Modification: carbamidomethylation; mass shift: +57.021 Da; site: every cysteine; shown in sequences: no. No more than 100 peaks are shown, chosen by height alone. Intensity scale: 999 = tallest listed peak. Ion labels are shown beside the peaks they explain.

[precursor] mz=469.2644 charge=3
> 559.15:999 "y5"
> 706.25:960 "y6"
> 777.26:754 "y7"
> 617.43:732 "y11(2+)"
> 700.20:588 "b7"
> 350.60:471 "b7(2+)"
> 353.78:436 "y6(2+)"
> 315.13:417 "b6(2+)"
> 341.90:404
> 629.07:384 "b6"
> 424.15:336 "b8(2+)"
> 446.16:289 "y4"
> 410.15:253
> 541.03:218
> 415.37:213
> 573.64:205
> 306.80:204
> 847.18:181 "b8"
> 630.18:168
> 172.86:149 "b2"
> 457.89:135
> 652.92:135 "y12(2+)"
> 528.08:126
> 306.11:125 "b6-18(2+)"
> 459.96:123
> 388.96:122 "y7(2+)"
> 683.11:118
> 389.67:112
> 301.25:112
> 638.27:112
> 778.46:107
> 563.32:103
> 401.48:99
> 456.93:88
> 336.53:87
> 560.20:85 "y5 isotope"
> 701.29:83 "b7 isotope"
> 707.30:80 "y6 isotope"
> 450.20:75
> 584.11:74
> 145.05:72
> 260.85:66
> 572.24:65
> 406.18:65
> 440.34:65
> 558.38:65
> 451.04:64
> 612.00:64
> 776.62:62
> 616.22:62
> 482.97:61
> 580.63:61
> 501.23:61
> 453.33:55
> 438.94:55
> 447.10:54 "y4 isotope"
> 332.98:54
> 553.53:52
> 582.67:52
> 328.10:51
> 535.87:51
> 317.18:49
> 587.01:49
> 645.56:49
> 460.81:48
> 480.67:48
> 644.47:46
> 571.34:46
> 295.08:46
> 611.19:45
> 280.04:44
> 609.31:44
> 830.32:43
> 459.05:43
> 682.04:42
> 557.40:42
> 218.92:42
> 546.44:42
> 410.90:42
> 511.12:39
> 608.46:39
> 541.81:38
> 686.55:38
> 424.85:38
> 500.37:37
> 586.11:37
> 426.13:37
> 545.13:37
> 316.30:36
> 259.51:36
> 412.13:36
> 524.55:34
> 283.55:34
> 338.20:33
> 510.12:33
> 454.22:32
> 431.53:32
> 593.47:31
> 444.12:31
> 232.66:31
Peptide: TAKEAQAFIEAVK
Assignment confidence: very high
Mods: none; Formula: C63H104N16O20; Share of listed intensity explained: 56%; Bond coverage: 6 of 12; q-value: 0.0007; From protein: Triosephosphate isomerase (tpiA, A0A2T5IN60); Protein positions: 15-27; Order taken from the database: K3-Q6, E10-K13

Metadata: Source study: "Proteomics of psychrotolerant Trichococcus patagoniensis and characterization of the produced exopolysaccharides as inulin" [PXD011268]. Material from Trichococcus patagoniensis was analysed. Conditions of this sample: strain: DSM 18806T; material: cells; treatment: growth at 0 °C; extract: French press lysate, in-gel tryptic digest; fraction: gel slice d. Proteins were digested with trypsin. Acquisition: CID on LTQ Orbitrap. Fragment tolerance: 0.5 m/z.